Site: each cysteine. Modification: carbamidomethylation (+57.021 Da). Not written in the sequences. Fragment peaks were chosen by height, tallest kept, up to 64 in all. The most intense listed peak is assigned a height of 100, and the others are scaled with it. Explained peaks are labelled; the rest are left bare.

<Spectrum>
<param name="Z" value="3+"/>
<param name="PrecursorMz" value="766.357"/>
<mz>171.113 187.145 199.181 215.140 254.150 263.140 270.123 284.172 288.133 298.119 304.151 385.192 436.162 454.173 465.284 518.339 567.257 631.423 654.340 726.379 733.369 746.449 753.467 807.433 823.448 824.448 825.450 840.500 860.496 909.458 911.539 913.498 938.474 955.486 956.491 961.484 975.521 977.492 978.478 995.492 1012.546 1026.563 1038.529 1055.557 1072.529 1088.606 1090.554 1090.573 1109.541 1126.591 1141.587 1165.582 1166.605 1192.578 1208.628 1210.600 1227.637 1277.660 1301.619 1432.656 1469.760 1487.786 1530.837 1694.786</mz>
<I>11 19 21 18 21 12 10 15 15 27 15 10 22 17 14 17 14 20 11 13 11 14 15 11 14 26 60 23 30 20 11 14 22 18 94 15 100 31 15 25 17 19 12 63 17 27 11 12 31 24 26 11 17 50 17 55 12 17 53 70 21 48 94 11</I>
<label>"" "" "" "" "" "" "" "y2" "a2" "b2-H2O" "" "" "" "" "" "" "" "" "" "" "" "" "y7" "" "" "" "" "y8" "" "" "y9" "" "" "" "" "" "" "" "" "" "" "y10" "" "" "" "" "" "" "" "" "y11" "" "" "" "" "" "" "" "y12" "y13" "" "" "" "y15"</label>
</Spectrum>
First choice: EWSSLYVMCDDASAATLLHK
Reliability: 90%
Modified residues: only the fixed ones
Formula: C100H153N25O33S2
Intensity explained: 18%
Residues whose order the peaks leave open: E1-L5, Y6-V7, A14-L18, H19-K20

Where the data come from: The sample was obtained from Enterobacter cloacae. Conditions of this sample: strain: ATCC 23355; material: cell lysate; extract: streptavidin enrichment of click-labelled proteins. The proteins had been digested by trypsin. Instrument for these spectra: Q Exactive Plus. Note that fragments of known charge are reported as if singly charged.